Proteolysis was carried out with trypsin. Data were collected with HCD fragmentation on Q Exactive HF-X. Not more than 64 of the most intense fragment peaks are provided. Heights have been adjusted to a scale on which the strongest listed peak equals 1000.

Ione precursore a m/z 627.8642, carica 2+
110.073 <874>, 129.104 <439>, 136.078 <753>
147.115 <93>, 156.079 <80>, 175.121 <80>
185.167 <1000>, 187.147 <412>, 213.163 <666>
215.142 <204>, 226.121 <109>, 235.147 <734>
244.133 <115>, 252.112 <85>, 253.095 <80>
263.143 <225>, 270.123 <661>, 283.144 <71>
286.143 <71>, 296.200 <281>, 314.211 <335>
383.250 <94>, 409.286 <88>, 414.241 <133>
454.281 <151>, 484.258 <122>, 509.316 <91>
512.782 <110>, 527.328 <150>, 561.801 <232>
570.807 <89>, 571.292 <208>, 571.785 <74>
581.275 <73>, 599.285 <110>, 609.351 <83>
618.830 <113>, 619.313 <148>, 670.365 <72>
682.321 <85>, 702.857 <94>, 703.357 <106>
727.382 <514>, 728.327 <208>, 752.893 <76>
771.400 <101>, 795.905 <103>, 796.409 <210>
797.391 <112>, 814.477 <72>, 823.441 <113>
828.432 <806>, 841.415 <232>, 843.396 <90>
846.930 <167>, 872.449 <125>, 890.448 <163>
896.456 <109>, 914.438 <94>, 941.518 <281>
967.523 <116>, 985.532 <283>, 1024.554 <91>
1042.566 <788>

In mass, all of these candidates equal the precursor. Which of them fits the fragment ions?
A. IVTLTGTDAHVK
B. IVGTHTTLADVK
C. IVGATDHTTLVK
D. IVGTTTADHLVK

A.

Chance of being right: 0.99
Peak annotations:
185.17 a2
110.07 immonium H
828.43 y8
1042.57 y10
213.16 b2
727.38 y7
129.10 y1-H2O
187.15 internal TL-CO
314.21 b3
296.20 b3-H2O
941.52 y9
215.14 internal TL
454.28 y4
512.78 y10-H2O 2+
147.12 y1
1024.55 y10-H2O
409.29 b4-H2O
670.37 y6
Looks chimeric with: LGDKLEDTIHN (2+, m/z 627.83): y2 270.12, b3 286.14, b4 414.24, y4 484.26, b5 527.33, y5 599.29, y6 728.33, b7 771.40, y7 841.42, b8 872.45, b9 985.53